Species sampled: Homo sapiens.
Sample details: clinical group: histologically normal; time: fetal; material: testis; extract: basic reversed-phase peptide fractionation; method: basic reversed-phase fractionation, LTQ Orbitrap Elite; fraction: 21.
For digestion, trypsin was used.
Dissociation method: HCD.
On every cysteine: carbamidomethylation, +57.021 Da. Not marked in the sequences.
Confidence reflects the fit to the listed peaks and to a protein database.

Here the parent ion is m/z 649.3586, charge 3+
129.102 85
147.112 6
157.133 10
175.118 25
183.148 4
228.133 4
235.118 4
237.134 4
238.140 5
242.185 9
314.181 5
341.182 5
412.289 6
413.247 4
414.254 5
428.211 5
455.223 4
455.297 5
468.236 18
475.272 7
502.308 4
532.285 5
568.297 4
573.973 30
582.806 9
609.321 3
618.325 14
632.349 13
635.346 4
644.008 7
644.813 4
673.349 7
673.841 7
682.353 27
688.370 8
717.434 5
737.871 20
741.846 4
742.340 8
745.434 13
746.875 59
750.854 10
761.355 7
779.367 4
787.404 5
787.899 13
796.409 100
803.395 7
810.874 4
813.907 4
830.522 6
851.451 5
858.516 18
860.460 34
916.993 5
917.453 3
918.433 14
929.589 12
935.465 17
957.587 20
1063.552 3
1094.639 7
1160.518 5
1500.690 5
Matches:
1. [+42.0106]-AIKVEQATKPSFESGRR [confident]
Modified residues: acetylation on the N-terminus; Chemical formula: C84H140N26O27; Error: +8.1 ppm; Cleavages seen: 11 of 16; From protein: RNA-binding motif protein, X chromosome (RBMX, P38159); Organism: Homo sapiens; Measured neutral mass: 1945.054 Da; Order not shown by the fragments: P10-E13, S14-R16
Identified fragments: y(1) (175.12), y(4)^2 (238.14), internal-IK (242.19), internal-VEQA (428.21), y(8)^2 (468.24), y(4) (475.27), y(9)^2 (532.29), y(15)^3 (573.97), y(10)^2 (582.81), y(11)-H2O^2 (609.32), y(11)^2 (618.33), y(12)-H2O^2 (673.35), y(12)-NH3^2 (673.84), y(12)^2 (682.35), y(13)-H2O^2 (737.87), y(13)^2 (746.88), y(14)-H2O^2 (787.40), y(14)-NH3^2 (787.90), y(14)^2 (796.41), y(15)-H2O^2 (851.45), y(15)^2 (860.46), y(16)^2 (916.99), y(8)-H2O (917.45), y(8)-NH3 (918.43), y(8) (935.47), y(9) (1063.55)